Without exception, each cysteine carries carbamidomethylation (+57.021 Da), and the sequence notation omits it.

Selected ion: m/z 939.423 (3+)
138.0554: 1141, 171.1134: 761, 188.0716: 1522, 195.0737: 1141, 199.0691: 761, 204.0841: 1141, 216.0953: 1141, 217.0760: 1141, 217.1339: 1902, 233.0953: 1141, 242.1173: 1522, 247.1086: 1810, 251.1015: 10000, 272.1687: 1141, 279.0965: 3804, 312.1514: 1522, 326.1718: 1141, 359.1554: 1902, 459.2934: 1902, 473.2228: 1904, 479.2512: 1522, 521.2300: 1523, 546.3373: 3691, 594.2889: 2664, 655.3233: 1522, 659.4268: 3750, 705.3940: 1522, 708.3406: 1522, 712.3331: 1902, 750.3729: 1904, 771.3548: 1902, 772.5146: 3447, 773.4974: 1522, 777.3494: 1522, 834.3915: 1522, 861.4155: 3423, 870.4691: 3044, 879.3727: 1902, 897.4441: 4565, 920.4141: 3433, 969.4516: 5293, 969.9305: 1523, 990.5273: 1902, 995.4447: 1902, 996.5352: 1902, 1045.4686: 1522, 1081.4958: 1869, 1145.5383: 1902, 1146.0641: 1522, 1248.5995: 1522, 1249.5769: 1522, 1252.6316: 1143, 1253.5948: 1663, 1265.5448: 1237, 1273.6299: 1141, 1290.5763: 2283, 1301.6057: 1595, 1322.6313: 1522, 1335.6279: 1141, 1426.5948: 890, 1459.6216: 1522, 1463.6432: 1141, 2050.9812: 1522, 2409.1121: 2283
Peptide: DYETEQLSEIADSSDHVFGVDQGFK
Certainty: fairly high
Alternative assignments: none close
Mods: none | Formula: C122H178N30O47 | Calculated mass: 2815.2461 Da | Matched intensity: 36% | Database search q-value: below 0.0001 | Observed mass: 2815.247 Da | Order not fixed by the main ion series: D1-Y2, T4-Q6, S8-E9, I10-S13, D15-V17, G19-V20, D21-K25
Peak identities:
251.10 → a2
279.10 → b2
359.16 → int TEQ
594.29 → y5
750.37 → y7
861.42 → y16^2
879.37 → b7
897.44 → y8
969.45 → y18^2
1081.50 → y20-NH3^2
1145.54 → y21-H2O^2
1248.60 → y11
1335.63 → y12
2050.98 → y19
2409.11 → y22

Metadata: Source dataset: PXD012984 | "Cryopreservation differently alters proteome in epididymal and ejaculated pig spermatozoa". Biological source: Sus scrofa domesticus. Peptides were generated by digestion with trypsin. Instrument for these spectra: TripleTOF 5600.